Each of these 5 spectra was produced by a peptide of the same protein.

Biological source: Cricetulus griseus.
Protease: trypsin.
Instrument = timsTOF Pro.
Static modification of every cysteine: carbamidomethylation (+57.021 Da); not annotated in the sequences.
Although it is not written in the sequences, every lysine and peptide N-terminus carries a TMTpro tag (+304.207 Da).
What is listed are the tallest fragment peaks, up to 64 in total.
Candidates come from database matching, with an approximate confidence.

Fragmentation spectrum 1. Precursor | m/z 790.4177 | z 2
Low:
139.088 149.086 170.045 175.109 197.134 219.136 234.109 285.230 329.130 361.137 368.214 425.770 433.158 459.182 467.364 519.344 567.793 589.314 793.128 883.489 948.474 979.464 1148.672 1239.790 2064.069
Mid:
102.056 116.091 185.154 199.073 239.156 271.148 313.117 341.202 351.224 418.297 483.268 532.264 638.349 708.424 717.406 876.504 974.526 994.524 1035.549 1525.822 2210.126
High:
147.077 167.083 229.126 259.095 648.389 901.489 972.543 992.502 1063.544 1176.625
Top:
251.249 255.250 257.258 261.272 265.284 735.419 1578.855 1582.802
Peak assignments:
| m/z | ion |
|---|---|
| 147.077 | y(1) |
| 234.109 | y(2) |
| 418.297 | b(1) |
| 519.344 | b(2) |
| 648.389 | b(3) |
| 735.419 | b(4) |
| 992.502 | b(6) |
| 1063.544 | b(7) |
| 1176.625 | b(8) |
| 717.406 | b(4)-H2O |
| 1035.549 | a(7) |
| 329.130 | int(PCA) |
| 102.056 | imm. E |
Assignment: LTESPCALVASQ [very strong]

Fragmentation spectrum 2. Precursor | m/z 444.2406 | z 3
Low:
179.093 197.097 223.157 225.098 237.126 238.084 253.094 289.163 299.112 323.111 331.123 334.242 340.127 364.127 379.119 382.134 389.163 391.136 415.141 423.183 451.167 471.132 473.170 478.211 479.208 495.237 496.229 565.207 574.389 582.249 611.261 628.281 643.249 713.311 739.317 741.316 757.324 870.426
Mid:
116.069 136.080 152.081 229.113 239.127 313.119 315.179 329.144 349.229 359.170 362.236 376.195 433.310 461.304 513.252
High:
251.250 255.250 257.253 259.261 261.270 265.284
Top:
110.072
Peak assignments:
| m/z | ion |
|---|---|
| 289.163 | y(2) |
| 376.195 | y(3) |
| 513.252 | y(4) |
| 628.281 | y(5) |
| 757.324 | y(6) |
| 362.236 | b(1) |
| 461.304 | b(2) |
| 574.389 | b(3) |
| 359.170 | y(3)-NH3 |
| 496.229 | y(4)-NH3 |
| 739.317 | y(6)-H2O |
| 334.242 | a(1) |
| 433.310 | a(2) |
| 340.127 | int(DHS) |
| 364.127 | int(EDH-H2O) |
| 382.134 | int(EDH) |
| 110.072 | imm. H |
Assignment: GVIEDHSNR [very strong]

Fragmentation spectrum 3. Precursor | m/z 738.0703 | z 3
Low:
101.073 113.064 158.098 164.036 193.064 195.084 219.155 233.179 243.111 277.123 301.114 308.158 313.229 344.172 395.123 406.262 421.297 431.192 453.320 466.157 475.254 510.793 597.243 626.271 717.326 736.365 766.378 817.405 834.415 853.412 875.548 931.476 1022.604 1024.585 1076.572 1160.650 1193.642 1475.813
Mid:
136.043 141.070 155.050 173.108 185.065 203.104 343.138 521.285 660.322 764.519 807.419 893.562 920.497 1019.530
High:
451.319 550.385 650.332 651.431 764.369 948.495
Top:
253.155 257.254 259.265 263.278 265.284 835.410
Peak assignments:
| m/z | ion |
|---|---|
| 451.319 | y(1) |
| 550.385 | y(2) |
| 651.431 | y(3) |
| 764.519 | y(4) |
| 893.562 | y(5) |
| 1022.604 | y(6) |
| 406.262 | b(1) |
| 521.285 | b(2) |
| 650.332 | b(3) |
| 764.369 | b(4) |
| 835.410 | b(5) |
| 948.495 | b(6) |
| 1019.530 | b(7) |
| 875.548 | y(5)-H2O |
| 817.405 | b(5)-H2O |
| 931.476 | b(6)-NH3 |
| 807.419 | a(5) |
| 920.497 | a(6) |
| 301.114 | int(GNE) |
Assignment: TDENALAGNEELTVK [very strong]

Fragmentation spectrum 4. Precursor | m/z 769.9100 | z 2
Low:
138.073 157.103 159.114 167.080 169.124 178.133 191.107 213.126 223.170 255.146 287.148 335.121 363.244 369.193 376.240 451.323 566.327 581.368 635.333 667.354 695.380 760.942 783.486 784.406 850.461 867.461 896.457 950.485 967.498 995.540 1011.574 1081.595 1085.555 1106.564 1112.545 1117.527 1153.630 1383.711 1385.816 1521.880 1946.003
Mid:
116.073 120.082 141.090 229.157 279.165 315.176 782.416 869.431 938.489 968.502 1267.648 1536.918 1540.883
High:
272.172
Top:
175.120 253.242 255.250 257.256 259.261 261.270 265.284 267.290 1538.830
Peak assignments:
| m/z | ion |
|---|---|
| 175.120 | y(1) |
| 272.172 | y(2) |
| 635.333 | b(3) |
| 869.431 | b(5) |
| 968.502 | b(6) |
| 1081.595 | b(7) |
| 1267.648 | b(9) |
| 255.146 | y(2)-NH3 |
| 369.193 | y(3)-H2O |
| 950.485 | b(6)-H2O |
| 120.082 | imm. F |
Assignment: SNEFSVIADPR [very strong]

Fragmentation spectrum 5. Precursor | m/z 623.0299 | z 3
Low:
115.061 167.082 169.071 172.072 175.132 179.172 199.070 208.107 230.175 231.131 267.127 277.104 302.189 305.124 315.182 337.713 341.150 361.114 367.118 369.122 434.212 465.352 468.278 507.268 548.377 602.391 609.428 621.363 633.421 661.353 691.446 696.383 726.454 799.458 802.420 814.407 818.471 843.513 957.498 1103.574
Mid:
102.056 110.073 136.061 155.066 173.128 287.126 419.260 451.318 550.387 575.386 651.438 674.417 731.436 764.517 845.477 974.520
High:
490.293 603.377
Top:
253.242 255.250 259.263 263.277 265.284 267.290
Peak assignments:
| m/z | ion |
|---|---|
| 451.318 | y(1) |
| 550.387 | y(2) |
| 651.438 | y(3) |
| 764.517 | y(4) |
| 419.260 | b(1) |
| 490.293 | b(2) |
| 603.377 | b(3) |
| 674.417 | b(4) |
| 731.436 | b(5) |
| 845.477 | b(6) |
| 974.520 | b(7) |
| 633.421 | y(3)-H2O |
| 957.498 | b(7)-NH3 |
| 575.386 | a(3) |
| 102.056 | imm. E |
Assignment: NALAGNEELTVK [very strong]

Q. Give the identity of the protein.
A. Endoplasmin (Hsp90b1, G3HQM6).

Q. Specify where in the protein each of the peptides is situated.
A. TDENALAGNEELTVK (121-135), NALAGNEELTVK (124-135), SNEFSVIADPR (227-237), GVIEDHSNR (495-503), LTESPCALVASQ (640-651).

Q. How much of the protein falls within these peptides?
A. 47 of the 803 residues, or 6%.